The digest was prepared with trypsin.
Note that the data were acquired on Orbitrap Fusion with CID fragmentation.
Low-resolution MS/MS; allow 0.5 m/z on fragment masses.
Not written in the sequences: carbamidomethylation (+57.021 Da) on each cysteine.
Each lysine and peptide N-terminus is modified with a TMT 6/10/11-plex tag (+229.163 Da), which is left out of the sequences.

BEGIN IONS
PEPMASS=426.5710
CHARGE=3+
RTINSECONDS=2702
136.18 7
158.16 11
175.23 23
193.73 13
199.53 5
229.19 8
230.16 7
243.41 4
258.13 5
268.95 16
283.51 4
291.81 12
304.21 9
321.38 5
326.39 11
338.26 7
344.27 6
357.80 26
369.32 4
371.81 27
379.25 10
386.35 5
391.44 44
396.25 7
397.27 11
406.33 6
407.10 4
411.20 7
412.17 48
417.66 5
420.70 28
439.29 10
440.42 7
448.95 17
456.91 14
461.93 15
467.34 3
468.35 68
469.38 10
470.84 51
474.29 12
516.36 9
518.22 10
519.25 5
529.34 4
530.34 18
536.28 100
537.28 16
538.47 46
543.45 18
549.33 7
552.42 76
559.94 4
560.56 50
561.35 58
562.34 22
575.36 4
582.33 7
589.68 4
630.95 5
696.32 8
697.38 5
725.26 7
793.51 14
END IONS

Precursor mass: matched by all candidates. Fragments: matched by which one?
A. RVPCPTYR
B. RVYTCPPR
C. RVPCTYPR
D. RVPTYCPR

RVPCPTYR (A). Matches (b and y ions) = 17 for A, 10 for B, 14 for C and 11 for D.

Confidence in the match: 99%
Peak annotations: 175.23 -> y1, 338.26 -> y2, 439.29 -> y3, 536.28 -> y4, 268.95 -> y4^2+, 696.32 -> y5, 793.51 -> y6, 397.27 -> y6^2+, 386.35 -> b1, 193.73 -> b1^2+, 243.41 -> b2^2+, 582.33 -> b3, 291.81 -> b3^2+, 371.81 -> b4^2+, 470.84 -> b6^2+, 552.42 -> b7^2+, 158.16 -> y1-17, 467.34 -> b2-18, 468.35 -> b2-17, 461.93 -> b6-18^2+, 543.45 -> b7-18^2+, 136.18 -> imm Y, 469.38 -> b2-17 isotope, 537.28 -> y4 isotope, 697.38 -> y5 isotope